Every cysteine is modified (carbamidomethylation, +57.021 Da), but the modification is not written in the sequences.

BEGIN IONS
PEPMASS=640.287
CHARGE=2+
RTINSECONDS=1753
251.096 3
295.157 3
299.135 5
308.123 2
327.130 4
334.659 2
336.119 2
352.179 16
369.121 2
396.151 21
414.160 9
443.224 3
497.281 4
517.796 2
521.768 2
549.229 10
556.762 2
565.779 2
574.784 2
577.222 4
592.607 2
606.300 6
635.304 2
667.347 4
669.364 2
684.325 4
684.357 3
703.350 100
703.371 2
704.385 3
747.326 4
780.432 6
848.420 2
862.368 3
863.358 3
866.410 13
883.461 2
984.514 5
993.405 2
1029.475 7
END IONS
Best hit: YSYYPGCTLR
Assignment confidence: 90%
Elemental formula: C58H82N14O17S; Matched intensity: 73%; Bond coverage: 4 of 9
Annotated peaks:
mz,ion
606.300,y5
703.350,y6
352.179,y6++
866.410,y7
1029.475,y8
251.096,b2
414.160,b3
577.222,b4
396.151,b3-H2O
549.229,a4
299.135,int(YY-CO)
327.130,int(YY)

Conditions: Proteins were proteolysed with trypsin.